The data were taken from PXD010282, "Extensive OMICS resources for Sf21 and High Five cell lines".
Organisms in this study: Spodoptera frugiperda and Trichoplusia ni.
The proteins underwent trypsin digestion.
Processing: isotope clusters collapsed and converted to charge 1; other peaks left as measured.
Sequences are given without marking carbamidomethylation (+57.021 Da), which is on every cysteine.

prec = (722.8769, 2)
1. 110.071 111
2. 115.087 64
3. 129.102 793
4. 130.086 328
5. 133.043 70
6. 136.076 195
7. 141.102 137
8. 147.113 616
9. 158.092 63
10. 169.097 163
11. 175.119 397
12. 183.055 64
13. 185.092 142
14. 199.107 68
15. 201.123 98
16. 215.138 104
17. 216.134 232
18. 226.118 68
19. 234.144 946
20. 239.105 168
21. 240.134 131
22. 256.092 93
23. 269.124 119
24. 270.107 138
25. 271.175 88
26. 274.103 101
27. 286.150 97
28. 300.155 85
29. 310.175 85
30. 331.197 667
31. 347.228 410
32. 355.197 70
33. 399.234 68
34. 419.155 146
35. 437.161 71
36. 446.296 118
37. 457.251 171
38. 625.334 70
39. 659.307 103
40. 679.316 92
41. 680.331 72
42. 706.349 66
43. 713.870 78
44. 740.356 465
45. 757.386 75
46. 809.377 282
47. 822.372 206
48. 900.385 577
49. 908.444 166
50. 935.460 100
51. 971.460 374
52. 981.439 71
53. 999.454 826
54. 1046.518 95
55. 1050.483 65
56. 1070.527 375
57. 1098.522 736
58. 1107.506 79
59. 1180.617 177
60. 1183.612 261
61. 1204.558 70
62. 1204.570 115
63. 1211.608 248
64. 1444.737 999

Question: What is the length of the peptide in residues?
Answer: Residues: 12.

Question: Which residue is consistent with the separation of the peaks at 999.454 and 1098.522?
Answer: The gap equals 99.068 and corresponds to valine (V), which has a residue mass of 99.068.

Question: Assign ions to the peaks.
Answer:
y1-18: 129.102
y1-17: 130.086
imm(C(cam)): 133.043
y1: 147.113
internal LS: 201.123
y2-18: 216.134
y2: 234.144
b2-17: 269.124
b2: 286.150
y3: 347.228
b3: 399.234
y4: 446.296
b5: 625.334
precursor-18^2: 713.870
b6: 740.356
b7: 900.385
a8: 971.460
b8-18: 981.439
b8: 999.454
y9: 1046.518
a9: 1070.527
b9: 1098.522
a10: 1183.612
b10: 1211.608
precursor: 1444.737

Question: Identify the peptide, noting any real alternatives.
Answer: ERLPEDCVVLSK
Posterior probability: 99%

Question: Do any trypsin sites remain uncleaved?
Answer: 1 (after R2).

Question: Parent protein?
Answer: Translation machinery-associated protein 16 homolog (LOC118274743, A0A9R0EQ04, Spodoptera frugiperda), residues 55 to 66.

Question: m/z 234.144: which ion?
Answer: The signal at m/z 234.144 is annotated y2: the last 2 residues (SK), charge 1+.